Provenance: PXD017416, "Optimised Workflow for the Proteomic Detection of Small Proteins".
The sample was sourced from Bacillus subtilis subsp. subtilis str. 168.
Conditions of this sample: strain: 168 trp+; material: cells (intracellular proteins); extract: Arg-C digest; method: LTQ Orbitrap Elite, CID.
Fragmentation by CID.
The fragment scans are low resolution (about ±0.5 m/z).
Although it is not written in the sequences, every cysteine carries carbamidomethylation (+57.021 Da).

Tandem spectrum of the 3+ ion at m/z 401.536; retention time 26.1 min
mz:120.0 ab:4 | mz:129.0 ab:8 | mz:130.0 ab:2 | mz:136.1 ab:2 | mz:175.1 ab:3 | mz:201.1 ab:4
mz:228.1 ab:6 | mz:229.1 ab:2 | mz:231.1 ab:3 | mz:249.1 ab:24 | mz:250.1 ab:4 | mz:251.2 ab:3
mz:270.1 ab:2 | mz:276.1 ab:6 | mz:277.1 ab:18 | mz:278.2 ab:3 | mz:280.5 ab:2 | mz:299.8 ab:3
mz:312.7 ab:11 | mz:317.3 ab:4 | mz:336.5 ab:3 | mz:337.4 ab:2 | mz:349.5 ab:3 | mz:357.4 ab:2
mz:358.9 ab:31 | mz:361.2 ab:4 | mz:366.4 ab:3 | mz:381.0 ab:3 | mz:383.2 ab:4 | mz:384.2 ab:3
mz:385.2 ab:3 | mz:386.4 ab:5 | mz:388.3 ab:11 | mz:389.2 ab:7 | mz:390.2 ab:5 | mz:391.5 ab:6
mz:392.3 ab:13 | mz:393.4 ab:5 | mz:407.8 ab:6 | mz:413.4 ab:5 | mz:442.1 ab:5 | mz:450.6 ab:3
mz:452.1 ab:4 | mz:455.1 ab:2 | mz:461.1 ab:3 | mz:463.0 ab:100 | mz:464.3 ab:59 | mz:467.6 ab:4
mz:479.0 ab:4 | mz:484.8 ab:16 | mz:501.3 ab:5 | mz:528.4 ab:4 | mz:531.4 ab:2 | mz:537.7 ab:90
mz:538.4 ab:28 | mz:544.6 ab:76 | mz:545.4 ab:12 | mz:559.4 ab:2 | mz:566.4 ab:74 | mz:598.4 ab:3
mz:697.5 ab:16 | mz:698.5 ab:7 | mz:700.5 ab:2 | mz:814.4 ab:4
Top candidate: AGFISEHWGAK
Confidence: 99%
Mods: none
Calculated monoisotopic mass: 1201.5880 Da
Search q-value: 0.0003
Order not fixed by the main ion series: S5-E6, H7-K11
Interpreted peaks:
- y9(2+), 537.7
- y10(2+), 566.4
- y8(2+), 464.3
- y9(3+), 358.9
- b2, 129.0
- y7(2+), 407.8
- b3, 276.1
- Imm-F, 120.0
- y7, 814.4
- y5(2+), 299.8
- y5, 598.4